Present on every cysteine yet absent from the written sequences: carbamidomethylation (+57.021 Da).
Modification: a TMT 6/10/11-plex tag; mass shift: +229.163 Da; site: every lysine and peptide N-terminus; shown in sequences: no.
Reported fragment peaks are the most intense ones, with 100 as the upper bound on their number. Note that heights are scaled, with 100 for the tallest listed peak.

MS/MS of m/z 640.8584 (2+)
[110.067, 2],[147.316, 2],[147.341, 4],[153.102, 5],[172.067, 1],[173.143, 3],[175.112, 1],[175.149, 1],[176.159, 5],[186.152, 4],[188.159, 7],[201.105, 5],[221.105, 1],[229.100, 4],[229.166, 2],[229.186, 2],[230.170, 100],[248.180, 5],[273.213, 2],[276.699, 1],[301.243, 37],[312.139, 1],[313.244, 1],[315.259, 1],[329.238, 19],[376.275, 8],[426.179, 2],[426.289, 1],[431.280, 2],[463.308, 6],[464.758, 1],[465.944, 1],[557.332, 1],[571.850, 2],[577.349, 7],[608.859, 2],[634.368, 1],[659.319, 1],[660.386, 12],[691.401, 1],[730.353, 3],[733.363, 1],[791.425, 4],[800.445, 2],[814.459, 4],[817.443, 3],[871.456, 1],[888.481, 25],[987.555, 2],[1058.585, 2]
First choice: VPMM[Oxidation]NSK (high) / VPM[Oxidation]MNSK (very low)
The site of the modification is ambiguous.
Bonds covered: 6 of 6
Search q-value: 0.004
Source protein: Plasma protease C1 inhibitor (SERPING1, P05155)
Location: 322-328
Organism: Homo sapiens
Neutral mass: 1279.702 Da
Stretches of unproven order: none
Ions assigned for the leading candidate:
| m/z | ion |
|---|---|
| 230.170 | intact tag |
| 301.243 | a1 |
| 329.238 | b1 |
| 376.275 | y1 |
| 426.289 | b2 |
| 463.308 | y2 |
| 557.332 | b3 |
| 577.349 | y3 |
| 608.859 | prec-CH4SO 2+ |
| 660.386 | y4-CH4SO |
| 791.425 | y5-CH4SO |
| 888.481 | y6-CH4SO |

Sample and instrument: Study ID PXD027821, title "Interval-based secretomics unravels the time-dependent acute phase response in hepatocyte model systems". The analysed material came from Homo sapiens. Recorded for this sample: material: secretome (cell culture supernatant). Cleavage enzyme: trypsin. Mass spectrometer: Q Exactive.